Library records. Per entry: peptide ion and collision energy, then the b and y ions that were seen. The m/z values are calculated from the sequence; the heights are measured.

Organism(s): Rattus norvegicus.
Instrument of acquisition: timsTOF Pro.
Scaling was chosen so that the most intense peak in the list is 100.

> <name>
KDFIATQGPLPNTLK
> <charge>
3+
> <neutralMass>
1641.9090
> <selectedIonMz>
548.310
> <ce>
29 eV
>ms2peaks
244.129:43 "b2"|391.742:65 "y7++"|420.253:60 "y8++"|
475.287:89 "y4"|504.282:100 "b4"|572.340:53 "y5"|
685.424:70 "y6"|782.477:10 "y7"|804.425:61 "b7"|
839.499:50 "y8"|861.446:41 "b8"|967.557:53 "y9"|
1071.583:46 "b10"

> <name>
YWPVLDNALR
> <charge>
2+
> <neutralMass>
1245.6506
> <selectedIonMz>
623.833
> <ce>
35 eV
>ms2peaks
350.150:100 "b2"|359.240:49 "y3"|447.203:76 "b3"|
473.283:71 "y4"|588.310:44 "y5"|659.355:51 "b5"|
701.394:57 "y6"|800.462:64 "y7"|897.515:56 "y8"

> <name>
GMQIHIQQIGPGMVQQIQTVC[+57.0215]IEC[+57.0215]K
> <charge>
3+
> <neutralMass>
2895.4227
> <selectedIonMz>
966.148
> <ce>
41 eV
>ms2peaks
307.143:20 "y2"|436.186:43 "y3"|525.282:100 "b9++"|
567.271:21 "b5"|680.355:50 "b6"|696.350:59 "b13++"|
703.842:49 "y11++"|709.301:52 "y5"|745.884:95 "b14++"|
753.376:9 "y12++"|808.369:20 "y6"|808.413:47 "b7"|
809.913:61 "b15++"|873.943:37 "b16++"|895.934:36 "y15++"|
909.417:20 "y7"|924.444:77 "y16++"|936.472:27 "b8"|
1037.475:35 "y8"|1049.556:26 "b9"|1094.572:13 "b20++"|
1106.578:55 "b10"|1150.559:34 "y9"|1278.618:45 "y10"|
1490.761:73 "b14"

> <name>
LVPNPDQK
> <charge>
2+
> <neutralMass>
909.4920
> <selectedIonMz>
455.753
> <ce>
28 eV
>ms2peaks
275.171:27 "y2"|390.198:21 "y3"|487.251:35 "y4"|
601.294:41 "y5"|698.347:100 "y6"|797.415:18 "y7"

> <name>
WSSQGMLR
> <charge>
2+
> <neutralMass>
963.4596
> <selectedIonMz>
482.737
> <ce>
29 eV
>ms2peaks
274.119:12 "b2"|419.243:17 "y3"|476.265:53 "y4"|
604.324:31 "y5"|691.356:83 "y6"|778.388:100 "y7"

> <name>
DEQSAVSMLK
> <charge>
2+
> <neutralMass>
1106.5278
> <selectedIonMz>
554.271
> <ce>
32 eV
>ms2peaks
373.135:88 "b3"|391.237:100 "y3"|460.167:84 "b4"|
478.269:51 "y4"|577.338:71 "y5"|648.375:13 "y6"|
735.407:65 "y7"|863.466:12 "y8"

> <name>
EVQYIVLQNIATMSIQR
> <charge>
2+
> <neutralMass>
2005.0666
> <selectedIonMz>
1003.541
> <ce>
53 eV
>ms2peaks
303.178:58 "y2"|357.177:100 "b3"|503.294:62 "y4"|
520.240:41 "b4"|633.324:88 "b5"|634.334:52 "y5"|
732.393:8 "b6"|735.382:72 "y6"|806.419:25 "y7"|
845.477:65 "b7"|919.503:97 "y8"|1033.546:51 "y9"|
1161.604:28 "y10"|1200.662:9 "b10"|1274.688:46 "y11"|
1373.757:17 "y12"

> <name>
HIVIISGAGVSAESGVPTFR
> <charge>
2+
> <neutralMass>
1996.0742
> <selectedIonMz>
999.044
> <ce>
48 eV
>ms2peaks
251.150:100 "b2"|350.219:62 "b3"|463.303:59 "b4"|
520.288:51 "y4"|576.387:86 "b5"|663.419:52 "b6"|
720.440:78 "b7"|791.477:23 "b8"|848.499:40 "b9"|
892.452:22 "y8"|947.567:85 "b10"|963.489:39 "y9"|
1034.599:46 "b11"|1050.521:11 "y10"|1206.611:21 "y12"|
1334.670:47 "y14"|1477.801:52 "b16"

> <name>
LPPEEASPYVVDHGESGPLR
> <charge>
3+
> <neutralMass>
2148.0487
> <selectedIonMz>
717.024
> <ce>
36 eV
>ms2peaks
426.720:43 "y8++"|533.767:100 "y10++"|566.282:25 "b5"|
583.302:88 "y11++"|658.352:73 "y6"|713.360:53 "y13++"|
715.373:99 "y7"|756.876:79 "y14++"|792.394:54 "y15++"|
852.432:42 "y8"|856.916:38 "y16++"|921.437:52 "y17++"|
967.459:24 "y9"|969.963:85 "y18++"|1066.528:63 "y10"|
1083.536:30 "b10"|1425.712:34 "y13"